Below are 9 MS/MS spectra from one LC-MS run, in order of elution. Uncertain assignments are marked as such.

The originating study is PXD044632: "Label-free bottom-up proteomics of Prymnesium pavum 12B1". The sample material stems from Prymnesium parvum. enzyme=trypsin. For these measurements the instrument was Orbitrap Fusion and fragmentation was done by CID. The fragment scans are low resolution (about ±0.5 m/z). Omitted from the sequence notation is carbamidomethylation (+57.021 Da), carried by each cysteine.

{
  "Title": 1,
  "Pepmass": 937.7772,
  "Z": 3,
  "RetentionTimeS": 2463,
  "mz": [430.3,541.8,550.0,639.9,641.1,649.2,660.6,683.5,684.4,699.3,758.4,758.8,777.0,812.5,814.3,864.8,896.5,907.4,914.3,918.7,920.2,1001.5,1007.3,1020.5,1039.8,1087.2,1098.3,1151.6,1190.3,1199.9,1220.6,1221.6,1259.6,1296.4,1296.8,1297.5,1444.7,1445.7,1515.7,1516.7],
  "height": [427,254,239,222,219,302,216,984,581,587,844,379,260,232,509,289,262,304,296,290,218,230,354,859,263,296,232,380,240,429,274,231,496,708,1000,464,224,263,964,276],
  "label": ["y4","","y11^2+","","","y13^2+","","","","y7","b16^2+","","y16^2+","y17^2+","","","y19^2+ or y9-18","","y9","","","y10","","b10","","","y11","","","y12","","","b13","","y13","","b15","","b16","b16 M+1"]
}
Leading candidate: SSYSAASHQTPAAGQAPTPSSQPTAP[+15.9949]AAR (prob. 0.35)

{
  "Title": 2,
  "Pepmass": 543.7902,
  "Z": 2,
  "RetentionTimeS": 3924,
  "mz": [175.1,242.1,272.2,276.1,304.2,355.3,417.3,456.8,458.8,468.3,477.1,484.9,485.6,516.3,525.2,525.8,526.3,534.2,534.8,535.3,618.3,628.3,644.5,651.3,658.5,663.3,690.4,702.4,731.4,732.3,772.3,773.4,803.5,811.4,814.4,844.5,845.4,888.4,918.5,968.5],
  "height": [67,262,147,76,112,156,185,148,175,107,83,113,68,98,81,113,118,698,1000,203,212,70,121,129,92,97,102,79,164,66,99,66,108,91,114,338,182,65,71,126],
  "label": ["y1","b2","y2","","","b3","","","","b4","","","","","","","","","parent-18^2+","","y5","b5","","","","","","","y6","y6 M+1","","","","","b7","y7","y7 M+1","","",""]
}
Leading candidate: LQLLCGEPR as its M+1 isotope (prob. 0.99)
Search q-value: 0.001; Protein's organism: Prymnesium parvum

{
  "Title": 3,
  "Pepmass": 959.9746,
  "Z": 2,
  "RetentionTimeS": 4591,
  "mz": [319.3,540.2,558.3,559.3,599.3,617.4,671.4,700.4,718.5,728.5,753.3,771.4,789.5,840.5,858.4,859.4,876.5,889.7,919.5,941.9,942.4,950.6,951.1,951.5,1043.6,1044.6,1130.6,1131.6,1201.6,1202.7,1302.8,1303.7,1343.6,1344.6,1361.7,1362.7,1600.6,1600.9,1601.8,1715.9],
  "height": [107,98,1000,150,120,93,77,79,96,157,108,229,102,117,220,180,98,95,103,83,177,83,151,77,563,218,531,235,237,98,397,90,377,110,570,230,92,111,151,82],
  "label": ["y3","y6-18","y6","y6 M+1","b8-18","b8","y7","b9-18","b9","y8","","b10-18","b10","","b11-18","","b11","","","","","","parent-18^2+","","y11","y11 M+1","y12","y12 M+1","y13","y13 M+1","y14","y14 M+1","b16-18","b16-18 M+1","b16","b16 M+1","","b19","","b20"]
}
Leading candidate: AATSGGTATASPFAGLPAAN[+0.9840]GK (prob. 0.85)
Error: -4.5 ppm; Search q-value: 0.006; Protein's organism: Prymnesium parvum

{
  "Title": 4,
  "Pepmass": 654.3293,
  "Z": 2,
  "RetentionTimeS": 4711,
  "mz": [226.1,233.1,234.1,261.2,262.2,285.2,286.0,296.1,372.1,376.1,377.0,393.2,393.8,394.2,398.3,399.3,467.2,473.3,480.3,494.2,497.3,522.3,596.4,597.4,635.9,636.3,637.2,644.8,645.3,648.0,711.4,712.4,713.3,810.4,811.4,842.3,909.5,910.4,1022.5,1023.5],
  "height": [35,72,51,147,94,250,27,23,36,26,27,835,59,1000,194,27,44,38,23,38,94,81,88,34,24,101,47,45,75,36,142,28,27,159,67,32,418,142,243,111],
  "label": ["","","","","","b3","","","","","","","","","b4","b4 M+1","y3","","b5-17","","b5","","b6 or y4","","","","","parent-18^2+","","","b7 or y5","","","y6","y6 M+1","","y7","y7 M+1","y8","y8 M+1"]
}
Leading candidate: NGLIVVDEYER as its M+1 isotope (prob. 0.75); else N[+0.9840]GLIVVDEYER (prob. 0.15)
Protein's organism: Prymnesium parvum

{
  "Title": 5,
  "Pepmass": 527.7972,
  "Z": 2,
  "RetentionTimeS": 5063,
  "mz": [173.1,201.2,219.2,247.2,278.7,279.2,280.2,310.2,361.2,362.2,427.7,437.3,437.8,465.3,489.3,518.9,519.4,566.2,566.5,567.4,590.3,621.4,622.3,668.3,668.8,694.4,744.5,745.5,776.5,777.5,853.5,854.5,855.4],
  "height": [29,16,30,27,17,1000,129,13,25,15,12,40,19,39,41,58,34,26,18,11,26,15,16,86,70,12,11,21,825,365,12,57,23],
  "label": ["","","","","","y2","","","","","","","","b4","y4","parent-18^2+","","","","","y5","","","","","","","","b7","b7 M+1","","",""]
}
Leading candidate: THLLTPIPY (prob. 0.98)
Error: -5.7 ppm; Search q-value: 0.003; Protein's organism: Prymnesium parvum

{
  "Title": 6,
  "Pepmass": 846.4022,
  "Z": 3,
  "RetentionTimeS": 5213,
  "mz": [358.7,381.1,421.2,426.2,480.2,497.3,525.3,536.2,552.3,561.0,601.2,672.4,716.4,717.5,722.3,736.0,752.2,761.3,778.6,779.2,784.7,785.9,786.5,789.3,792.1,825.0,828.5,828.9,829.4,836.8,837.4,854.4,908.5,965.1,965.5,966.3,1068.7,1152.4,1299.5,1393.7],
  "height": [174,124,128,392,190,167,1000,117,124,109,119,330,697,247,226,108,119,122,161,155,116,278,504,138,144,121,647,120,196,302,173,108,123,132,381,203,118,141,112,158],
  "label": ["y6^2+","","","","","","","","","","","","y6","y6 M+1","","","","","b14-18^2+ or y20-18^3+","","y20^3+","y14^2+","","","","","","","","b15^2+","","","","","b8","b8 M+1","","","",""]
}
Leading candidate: SPWTNTYDPPIEDGVM[+15.9949]PPPHLR as its M+2 isotope (prob. 0.45); else SPWTNTYDP[+15.9949]PIEDGVMPPPHLR as its M+2 isotope (prob. 0.05); else SPWTNTYDPP[+15.9949]IEDGVMPPPHLR as its M+2 isotope (prob. 0.05)

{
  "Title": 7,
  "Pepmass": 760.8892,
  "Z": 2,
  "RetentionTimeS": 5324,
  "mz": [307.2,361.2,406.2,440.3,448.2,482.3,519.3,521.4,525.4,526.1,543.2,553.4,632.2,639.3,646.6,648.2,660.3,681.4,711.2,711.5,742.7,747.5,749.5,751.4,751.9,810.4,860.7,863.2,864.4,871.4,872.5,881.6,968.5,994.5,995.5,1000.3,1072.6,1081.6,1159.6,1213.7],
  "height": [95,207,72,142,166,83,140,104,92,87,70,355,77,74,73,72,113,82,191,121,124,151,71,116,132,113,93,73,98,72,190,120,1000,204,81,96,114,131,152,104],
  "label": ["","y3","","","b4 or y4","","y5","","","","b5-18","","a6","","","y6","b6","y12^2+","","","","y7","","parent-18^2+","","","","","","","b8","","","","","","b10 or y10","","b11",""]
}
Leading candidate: SACELVLVEASSVR as its M+1 isotope (prob. 0.99)
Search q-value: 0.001; Protein's organism: Prymnesium parvum

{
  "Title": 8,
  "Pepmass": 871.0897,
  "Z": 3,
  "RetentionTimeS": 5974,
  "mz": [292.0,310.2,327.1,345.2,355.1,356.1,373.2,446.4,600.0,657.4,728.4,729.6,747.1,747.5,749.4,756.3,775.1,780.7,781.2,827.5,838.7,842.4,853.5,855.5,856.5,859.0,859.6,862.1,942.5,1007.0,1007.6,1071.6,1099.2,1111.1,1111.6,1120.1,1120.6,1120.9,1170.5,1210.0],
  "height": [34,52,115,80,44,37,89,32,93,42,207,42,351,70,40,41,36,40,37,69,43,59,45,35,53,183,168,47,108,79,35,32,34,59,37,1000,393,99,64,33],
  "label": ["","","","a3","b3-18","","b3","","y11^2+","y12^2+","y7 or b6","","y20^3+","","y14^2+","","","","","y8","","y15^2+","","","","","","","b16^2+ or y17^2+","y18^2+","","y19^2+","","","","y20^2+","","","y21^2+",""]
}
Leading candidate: [+27.9949]-ENTPEEEAWLADKDKVPIWAGGK (prob. 0.85)
Error: -4.9 ppm; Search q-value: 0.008; Protein's organism: Prymnesium parvum

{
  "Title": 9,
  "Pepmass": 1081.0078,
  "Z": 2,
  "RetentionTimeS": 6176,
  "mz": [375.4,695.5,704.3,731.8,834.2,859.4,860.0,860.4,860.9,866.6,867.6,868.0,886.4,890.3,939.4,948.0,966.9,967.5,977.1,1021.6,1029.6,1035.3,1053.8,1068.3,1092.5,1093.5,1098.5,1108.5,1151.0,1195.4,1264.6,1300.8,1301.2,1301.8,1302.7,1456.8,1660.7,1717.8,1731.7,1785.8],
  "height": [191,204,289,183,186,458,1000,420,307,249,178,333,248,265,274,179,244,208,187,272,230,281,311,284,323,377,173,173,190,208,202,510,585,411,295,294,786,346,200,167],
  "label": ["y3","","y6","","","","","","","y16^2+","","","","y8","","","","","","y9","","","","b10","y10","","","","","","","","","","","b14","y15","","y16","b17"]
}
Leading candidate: DALEAPNEDIAMSVDDVSIR as its M+1 isotope (prob. 0.90)
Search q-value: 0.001; Protein's organism: Prymnesium parvum